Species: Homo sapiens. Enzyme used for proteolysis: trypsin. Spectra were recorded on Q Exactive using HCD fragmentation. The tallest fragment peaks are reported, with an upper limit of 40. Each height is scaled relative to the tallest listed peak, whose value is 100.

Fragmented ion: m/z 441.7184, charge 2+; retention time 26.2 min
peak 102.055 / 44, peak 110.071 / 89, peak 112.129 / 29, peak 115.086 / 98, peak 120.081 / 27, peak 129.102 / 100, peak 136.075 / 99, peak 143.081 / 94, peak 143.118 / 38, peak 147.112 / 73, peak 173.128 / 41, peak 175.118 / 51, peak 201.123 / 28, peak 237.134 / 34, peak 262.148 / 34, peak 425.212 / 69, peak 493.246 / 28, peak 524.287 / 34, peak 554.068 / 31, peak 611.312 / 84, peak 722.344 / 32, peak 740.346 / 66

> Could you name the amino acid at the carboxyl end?
The residue is arginine (R).

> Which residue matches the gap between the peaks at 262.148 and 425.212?
That is a gap of 163.064, so it matches tyrosine (Y) (residue mass 163.063).

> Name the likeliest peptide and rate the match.
AAESVYSR
How sure: 99%

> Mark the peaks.
m/z 102.055: immonium E
m/z 115.086: a2
m/z 136.075: immonium Y
m/z 143.081: b2
m/z 175.118: y1
m/z 262.148: y2
m/z 425.212: y3
m/z 524.287: y4
m/z 611.312: y5
m/z 722.344: y6-H2O

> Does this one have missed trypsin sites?
None were missed.